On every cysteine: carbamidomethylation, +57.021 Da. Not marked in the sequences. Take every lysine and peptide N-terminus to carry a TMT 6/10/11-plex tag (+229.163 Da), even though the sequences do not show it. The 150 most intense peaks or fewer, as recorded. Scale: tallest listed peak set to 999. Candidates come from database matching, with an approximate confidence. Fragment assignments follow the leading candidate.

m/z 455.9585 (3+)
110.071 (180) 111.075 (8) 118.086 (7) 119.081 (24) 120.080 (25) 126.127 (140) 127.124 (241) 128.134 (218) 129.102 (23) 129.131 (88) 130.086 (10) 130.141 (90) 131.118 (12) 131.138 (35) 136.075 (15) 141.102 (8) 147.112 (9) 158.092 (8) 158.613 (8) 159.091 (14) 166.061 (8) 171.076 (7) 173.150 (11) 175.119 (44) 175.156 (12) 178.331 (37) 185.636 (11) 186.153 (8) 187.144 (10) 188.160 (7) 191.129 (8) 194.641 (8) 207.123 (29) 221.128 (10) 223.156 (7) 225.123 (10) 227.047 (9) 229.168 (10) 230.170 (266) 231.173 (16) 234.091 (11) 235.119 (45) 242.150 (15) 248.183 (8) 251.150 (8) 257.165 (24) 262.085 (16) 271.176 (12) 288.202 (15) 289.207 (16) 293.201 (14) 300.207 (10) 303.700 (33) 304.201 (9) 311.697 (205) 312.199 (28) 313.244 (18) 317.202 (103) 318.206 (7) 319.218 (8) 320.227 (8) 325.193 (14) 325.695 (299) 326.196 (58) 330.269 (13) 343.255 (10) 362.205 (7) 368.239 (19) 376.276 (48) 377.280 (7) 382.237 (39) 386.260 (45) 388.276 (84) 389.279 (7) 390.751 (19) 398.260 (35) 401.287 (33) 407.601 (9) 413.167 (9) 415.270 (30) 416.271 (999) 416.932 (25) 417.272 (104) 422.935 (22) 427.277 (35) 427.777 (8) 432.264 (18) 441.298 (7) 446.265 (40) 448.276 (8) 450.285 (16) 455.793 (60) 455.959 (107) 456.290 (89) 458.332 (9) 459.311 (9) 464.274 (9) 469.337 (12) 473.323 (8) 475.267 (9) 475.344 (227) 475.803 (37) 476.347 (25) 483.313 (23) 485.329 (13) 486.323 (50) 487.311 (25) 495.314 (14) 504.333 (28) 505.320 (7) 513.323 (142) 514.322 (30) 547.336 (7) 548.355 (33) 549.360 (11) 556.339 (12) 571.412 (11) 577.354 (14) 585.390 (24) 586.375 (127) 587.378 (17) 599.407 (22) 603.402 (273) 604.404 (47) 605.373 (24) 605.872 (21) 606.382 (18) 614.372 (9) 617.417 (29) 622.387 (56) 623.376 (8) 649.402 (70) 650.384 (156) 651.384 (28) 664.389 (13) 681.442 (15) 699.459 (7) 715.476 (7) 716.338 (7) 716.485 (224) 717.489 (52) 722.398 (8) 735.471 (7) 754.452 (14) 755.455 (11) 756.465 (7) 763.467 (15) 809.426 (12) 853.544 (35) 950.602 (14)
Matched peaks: 110.071 immonium H, 111.075 immonium H isotope, 118.086 y1, 126.127 reporter ion, 127.124 reporter ion, 128.134 reporter ion, 129.131 reporter ion, 130.141 reporter ion, 131.138 reporter ion, 207.123 int PH-CO, 223.156 int HL-CO, 230.170 tag ion, 231.173 tag ion isotope, 235.119 int PH, 242.150 int LQ, 251.150 int HL, 289.207 a1, 317.202 b1, 318.206 b1 isotope, 325.695 b4^2+, 326.196 b4^2+ isotope, 382.237 b5^2+, 388.276 a2, 389.279 a2 isotope, 398.260 b2-H2O, 416.271 b2, 417.272 b2 isotope, 427.277 y5^2+, 427.777 y5^2+ isotope, 446.265 b6^2+, 450.285 parent-NH3^3+, 455.959 parent^3+, 456.290 parent^3+ isotope, 458.332 int QK-CO, 475.344 y2, 475.803 y6^2+, 476.347 y2 isotope, 485.329 a3, 486.323 int QK, 495.314 b3-H2O, 513.323 b3, 514.322 b3 isotope, 585.390 y3-H2O, 586.375 y3-NH3, 587.378 y3-NH3 isotope, 599.407 int LQK, 603.402 y3, 604.404 y3 isotope, 622.387 a4, 650.384 b4, 651.384 b4 isotope, 699.459 y4-NH3, 716.485 y4, 717.489 y4 isotope, 735.471 a5, 763.467 b5, 853.544 y5, 950.602 y6
Candidates: {"SVPHLQKV": "99%"}
Modifications: only the fixed ones
Molecular formula: C57[13C]8H110N14[15N]2O15
Monoisotopic mass: 1364.8546 Da
Explained intensity: 75%
Cleavages seen: 7 of 7
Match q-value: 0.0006
Peptide ends: one end was not made by the enzyme

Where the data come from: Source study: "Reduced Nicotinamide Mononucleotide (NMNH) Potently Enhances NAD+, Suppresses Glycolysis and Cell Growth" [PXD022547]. Biological source: Homo sapiens. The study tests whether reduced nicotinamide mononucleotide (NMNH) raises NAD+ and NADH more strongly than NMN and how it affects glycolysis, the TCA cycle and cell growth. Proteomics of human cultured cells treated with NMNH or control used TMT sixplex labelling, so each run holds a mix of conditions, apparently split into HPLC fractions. Sample details: material: cultured cells. The enzyme used for digestion was trypsin. Measured on Orbitrap Fusion Lumos (HCD).